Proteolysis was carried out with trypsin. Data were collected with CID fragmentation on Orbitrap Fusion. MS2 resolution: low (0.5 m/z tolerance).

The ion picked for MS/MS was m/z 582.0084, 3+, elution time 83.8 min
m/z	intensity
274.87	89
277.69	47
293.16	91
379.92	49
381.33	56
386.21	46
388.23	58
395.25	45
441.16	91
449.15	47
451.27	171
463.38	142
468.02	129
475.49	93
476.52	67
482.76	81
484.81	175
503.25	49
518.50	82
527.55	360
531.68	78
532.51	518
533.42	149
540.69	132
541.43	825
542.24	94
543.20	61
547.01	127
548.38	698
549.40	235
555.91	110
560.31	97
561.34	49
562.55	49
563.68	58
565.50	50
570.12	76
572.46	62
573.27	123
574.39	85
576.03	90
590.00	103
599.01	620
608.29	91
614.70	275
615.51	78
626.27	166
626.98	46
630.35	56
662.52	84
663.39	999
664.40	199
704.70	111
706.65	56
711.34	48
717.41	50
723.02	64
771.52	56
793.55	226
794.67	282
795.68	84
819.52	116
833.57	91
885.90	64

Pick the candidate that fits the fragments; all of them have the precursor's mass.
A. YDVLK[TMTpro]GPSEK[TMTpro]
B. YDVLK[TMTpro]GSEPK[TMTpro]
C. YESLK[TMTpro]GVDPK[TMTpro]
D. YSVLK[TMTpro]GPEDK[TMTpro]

Result: C, YESLK[TMTpro]GVDPK[TMTpro]. The b and y ion matches total 2 for A, 5 for B, 12 for C and 4 for D.

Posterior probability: 99%
Ions assigned: 663.39 = y3 | 541.43 = b7++ | 548.38 = y2 | 599.01 = b8++ | 532.51 = b7-H2O++ | 549.40 = y2 M+1 | 664.40 = y3 M+1 | 484.81 = y8+++ | 451.27 = y1 | 626.27 = y6++ | 463.38 = b5++ | 819.52 = y5 | 590.00 = b8-H2O++ | 293.16 = b2 | 576.03 = precursor-H2O+++